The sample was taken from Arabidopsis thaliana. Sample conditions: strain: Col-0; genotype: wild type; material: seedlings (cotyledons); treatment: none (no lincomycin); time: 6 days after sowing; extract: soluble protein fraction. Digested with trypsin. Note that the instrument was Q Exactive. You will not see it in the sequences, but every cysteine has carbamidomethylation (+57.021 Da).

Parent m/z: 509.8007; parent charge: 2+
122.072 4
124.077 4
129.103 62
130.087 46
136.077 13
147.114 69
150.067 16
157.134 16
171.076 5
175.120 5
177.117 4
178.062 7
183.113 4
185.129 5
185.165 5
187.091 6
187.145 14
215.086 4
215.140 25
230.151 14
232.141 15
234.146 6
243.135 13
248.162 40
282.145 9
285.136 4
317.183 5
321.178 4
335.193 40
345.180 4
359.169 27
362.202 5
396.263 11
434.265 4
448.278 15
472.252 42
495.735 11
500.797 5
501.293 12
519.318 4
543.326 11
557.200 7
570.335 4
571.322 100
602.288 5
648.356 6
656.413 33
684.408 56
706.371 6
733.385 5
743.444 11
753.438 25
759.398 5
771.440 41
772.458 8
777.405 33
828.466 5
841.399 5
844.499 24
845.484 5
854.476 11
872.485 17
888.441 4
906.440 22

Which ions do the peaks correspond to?
147.114 y1 | 248.162 y2 | 335.193 y3 | 448.278 y4 | 359.169 b3 | 472.252 b4 | 571.322 b5 | 684.408 b6 | 771.440 b7 | 872.485 b8 | 129.103 y1-H2O | 130.087 y1-NH3 | 230.151 y2-H2O | 317.183 y3-H2O | 753.438 b7-H2O | 854.476 b8-H2O | 543.326 a5 | 656.413 a6 | 743.444 a7 | 500.797 parent-H2O++ | 501.293 parent-NH3++

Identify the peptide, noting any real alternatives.
RSDIVISTK
ID confidence: 99%

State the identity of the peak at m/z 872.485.
The annotation at m/z 872.485 is b8, which stands for the first 8 residues (RSDIVIST), charge 1+.

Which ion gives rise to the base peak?
It is b5 at m/z 571.322: the first 5 residues (RSDIV), charge 1+.